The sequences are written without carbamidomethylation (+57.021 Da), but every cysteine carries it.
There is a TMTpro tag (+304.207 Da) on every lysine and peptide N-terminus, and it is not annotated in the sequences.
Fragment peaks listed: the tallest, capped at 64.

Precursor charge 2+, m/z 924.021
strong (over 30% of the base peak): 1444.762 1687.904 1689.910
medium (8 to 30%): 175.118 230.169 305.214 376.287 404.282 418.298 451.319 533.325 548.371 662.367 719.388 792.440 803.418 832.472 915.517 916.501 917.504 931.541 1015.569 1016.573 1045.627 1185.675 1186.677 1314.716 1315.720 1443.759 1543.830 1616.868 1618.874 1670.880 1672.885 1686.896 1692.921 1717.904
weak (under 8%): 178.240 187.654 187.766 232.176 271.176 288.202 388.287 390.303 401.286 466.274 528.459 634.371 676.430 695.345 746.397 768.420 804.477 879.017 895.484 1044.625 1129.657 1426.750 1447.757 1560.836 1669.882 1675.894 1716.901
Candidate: VEEGIVLGGGCALLR
Certainty: confident, 99%
Modified residues: only the fixed ones | Taxon: Homo sapiens | Cleavage: one end was not made by the enzyme | Residues the ladder does not order: G9-A12
Explained peaks: 175.118 -> y1 +R, 288.202 -> y2 +L, 401.286 -> y3 +L, 746.397 -> y7, 803.418 -> y8 +G, 916.501 -> y9 +L, 1015.569 -> y10 +V, 1185.675 -> y12 +GI, 1314.716 -> y13 +E, 1443.759 -> y14 +E, 404.282 -> b1 +V, 533.325 -> b2 +E, 662.367 -> b3 +E, 719.388 -> b4 +G, 832.472 -> b5 +I, 931.541 -> b6 +V, 1044.625 -> b7 +L, 271.176 -> y2-17, 376.287 -> a1, 634.371 -> a3, 804.477 -> a5, 305.214 -> whole tag, 917.504 -> y9 M+1, 1016.573 -> y10 M+1, 1045.627 -> b7 M+1

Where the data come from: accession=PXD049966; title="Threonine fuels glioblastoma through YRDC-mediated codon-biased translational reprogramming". The sample was taken from Homo sapiens. The sample: strain: GSC456; material: glioblastoma stem cells; health: glioblastoma; fraction: 04. Enzyme used for proteolysis: trypsin. Fragment spectra were generated by HCD and measured on Orbitrap Fusion Lumos.